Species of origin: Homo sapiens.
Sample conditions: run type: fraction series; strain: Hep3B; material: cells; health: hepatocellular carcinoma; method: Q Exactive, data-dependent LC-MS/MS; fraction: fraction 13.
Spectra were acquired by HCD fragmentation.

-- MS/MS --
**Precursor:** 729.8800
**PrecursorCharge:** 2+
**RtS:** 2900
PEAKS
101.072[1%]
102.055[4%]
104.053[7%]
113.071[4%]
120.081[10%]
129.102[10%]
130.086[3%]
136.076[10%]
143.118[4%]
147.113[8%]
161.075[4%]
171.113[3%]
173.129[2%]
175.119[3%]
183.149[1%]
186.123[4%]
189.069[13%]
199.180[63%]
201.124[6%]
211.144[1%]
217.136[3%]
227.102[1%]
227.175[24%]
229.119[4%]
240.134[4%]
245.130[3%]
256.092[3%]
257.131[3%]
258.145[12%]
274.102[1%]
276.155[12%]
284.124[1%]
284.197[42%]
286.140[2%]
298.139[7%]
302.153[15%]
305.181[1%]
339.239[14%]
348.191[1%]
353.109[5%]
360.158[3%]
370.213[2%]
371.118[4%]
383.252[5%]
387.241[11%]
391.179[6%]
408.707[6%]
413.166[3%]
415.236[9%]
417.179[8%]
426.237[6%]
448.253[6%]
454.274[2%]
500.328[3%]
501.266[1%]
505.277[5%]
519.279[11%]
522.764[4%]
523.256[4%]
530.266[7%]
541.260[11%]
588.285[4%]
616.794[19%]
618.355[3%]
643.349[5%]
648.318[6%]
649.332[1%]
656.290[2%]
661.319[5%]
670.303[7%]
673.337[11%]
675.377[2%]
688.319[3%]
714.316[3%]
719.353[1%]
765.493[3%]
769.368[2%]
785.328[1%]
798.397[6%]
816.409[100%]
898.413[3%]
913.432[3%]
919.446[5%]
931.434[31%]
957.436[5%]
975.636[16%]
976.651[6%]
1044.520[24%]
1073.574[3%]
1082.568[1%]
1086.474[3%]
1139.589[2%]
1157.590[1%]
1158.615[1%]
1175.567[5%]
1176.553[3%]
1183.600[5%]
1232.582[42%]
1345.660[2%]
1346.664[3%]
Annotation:
- immonium E, 102.055
- immonium M, 104.053
- y1-H2O, 129.102
- y1-NH3, 130.086
- internal LG-CO, 143.118
- y1, 147.113
- internal GM-CO, 161.075
- internal LG, 171.113
- internal GM, 189.069
- a2, 199.180
- internal LD-CO, 201.124
- internal ML-CO, 217.136
- b2, 227.175
- internal LD, 229.119
- internal ML, 245.130
- y2-H2O, 258.145
- y2, 276.155
- internal DPA, 284.124
- b3, 284.197
- internal PAE, 298.139
- internal LGM, 302.153
- internal MLD, 360.158
- a4, 387.241
- y3, 391.179
- y7++, 408.707
- internal DPAE, 413.166
- b4, 415.236
- internal GMLD, 417.179
- internal PAEK, 426.237
- y4-H2O, 501.266
- y4, 519.279
- y9++, 522.764
- internal PAEKD, 541.260
- y10++, 588.285
- y11++, 616.794
- b6, 643.349
- y5, 648.318
- internal PAEKDE, 670.303
- y12++, 673.337
- y6, 719.353
- y7-H2O, 798.397
- y7, 816.409
- y8-H2O, 913.432
- y8, 931.434
- y9, 1044.520
- y10, 1175.567
- b11, 1183.600
- y11, 1232.582
- y12, 1345.660
Leading candidate: LLGMLDPAEKDEK
Match probability: 99%
Chemical formula: C63H107N15O22S
Calculated monoisotopic mass: 1457.7436 Da
Precursor error: +1.3 ppm
Share of listed intensity explained: 76%
Source protein: Peroxiredoxin-6 (PRDX6, P30041)
Observed mass: 1457.745 Da
Order taken from the database: none